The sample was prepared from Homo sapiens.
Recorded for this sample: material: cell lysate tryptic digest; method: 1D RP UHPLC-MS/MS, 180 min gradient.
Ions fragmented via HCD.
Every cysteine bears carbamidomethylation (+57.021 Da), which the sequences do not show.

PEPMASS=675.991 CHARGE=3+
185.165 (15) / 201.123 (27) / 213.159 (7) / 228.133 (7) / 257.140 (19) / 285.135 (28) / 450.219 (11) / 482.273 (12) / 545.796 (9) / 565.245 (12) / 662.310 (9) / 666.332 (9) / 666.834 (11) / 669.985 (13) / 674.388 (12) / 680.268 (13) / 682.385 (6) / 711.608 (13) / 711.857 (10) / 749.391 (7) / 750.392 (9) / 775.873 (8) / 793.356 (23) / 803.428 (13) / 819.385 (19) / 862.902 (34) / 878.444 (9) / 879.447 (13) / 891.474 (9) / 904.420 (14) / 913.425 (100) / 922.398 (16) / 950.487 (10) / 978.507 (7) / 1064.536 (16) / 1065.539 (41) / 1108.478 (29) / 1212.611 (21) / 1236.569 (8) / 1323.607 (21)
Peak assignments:
450.219 y4+
565.245 y5+
680.268 y6+
793.356 y7+
922.398 y8+
1108.478 y9+
1236.569 y10+
1323.607 y11+
662.310 y11++
775.873 y13++
819.385 y14++
862.902 y15++
913.425 y16++
201.123 b2+
904.420 y16-H2O++
669.985 p-H2O+++
228.133 int(NI)
Ranking:
* SLTSSNISKWELDDSSEK (very high, 99%)
Modified residues: none
Theoretical neutral mass: 2024.9538 Da
Explained intensity: 54%
Cleavages seen: 12 of 17
From protein: Nuclear pore complex protein Nup133 (NUP133, Q8WUM0)